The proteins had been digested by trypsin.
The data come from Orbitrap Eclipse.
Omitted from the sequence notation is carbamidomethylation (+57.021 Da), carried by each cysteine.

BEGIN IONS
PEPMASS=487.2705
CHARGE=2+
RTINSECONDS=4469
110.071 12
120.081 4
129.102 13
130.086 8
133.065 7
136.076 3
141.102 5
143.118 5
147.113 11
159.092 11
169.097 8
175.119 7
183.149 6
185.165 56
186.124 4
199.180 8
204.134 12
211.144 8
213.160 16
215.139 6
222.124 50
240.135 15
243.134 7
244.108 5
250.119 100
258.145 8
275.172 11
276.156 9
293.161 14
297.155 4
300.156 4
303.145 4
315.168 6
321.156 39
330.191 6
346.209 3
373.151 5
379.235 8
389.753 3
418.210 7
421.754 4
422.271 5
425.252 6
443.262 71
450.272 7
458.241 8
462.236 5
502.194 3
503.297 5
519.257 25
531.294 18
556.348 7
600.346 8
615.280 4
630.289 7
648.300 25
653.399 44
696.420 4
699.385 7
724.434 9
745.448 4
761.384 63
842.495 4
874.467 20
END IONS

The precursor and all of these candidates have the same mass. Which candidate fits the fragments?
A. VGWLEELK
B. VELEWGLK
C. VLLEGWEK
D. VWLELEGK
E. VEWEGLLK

C, that is, VLLEGWEK.

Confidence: 99%
Peak assignments: y1-H2O = 129.102 | y1-NH3 = 130.086 | y1 = 147.113 | imm(W) = 159.092 | a2 = 185.165 | b2 = 213.160 | y2-H2O = 258.145 | y2 = 276.156 | int LEG = 300.156 | int EGW = 373.151 | y3 = 462.236 | int EGWE = 502.194 | y4 = 519.257 | y5-H2O = 630.289 | y5 = 648.300 | y6 = 761.384 | y7 = 874.467